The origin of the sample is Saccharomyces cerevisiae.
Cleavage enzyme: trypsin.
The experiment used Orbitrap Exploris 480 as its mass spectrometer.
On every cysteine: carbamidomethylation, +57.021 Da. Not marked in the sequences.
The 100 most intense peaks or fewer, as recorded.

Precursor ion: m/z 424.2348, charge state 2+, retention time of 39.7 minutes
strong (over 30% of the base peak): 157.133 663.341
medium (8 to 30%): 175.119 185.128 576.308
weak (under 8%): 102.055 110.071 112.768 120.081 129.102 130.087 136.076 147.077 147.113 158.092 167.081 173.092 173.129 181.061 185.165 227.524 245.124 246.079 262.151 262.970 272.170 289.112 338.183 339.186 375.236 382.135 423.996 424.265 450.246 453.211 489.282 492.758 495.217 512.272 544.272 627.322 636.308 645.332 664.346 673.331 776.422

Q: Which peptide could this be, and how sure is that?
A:
- ALSSNISR [high, 99%]

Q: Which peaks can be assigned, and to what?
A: y(1) 175.119 | y(2) 262.151 | y(3) 375.236 | y(4) 489.282 | y(5) 576.308 | y(6) 663.341 | y(7) 776.422 | b(2) 185.128 | y(1)-NH3 158.092 | y(2)-NH3 245.124 | y(6)-H2O 645.332 | a(2) 157.133 | internal SSN 289.112 | y(6)+i 664.346